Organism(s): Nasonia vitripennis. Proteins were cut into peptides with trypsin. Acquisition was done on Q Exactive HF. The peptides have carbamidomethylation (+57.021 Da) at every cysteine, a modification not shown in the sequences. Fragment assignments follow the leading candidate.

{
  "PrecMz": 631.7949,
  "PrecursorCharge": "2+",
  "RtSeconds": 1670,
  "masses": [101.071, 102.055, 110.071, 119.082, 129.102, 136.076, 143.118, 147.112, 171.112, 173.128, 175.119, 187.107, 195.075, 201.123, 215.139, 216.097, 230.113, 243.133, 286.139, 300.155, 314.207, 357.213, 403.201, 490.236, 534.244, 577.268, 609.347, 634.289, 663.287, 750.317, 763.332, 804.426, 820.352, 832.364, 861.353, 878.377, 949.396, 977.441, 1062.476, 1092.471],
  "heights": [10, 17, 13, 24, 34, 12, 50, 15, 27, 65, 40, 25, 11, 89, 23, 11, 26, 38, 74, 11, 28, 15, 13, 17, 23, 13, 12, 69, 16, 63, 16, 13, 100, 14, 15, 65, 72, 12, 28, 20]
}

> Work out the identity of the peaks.
175.119 -> y1 | 534.244 -> y4 | 663.287 -> y5 | 750.317 -> y6 | 878.377 -> y7 | 977.441 -> y8 | 1092.471 -> y9 | 171.112 -> b2 | 286.139 -> b3 | 861.353 -> y7-NH3 | 143.118 -> a2 | 101.071 -> imm Q | 102.055 -> imm E

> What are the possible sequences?
GIDVQSEACQR (prob. 0.99)
Likely interfering peptide: SLLEGEGSSGGGGR [z=2] - 201.123 -> b2 | 314.207 -> b3 | 403.201 -> y5 | 490.236 -> y6 | 577.268 -> y7 | 634.289 -> y8 | 763.332 -> y9 | 820.352 -> y10 | 949.396 -> y11 | 1062.476 -> y12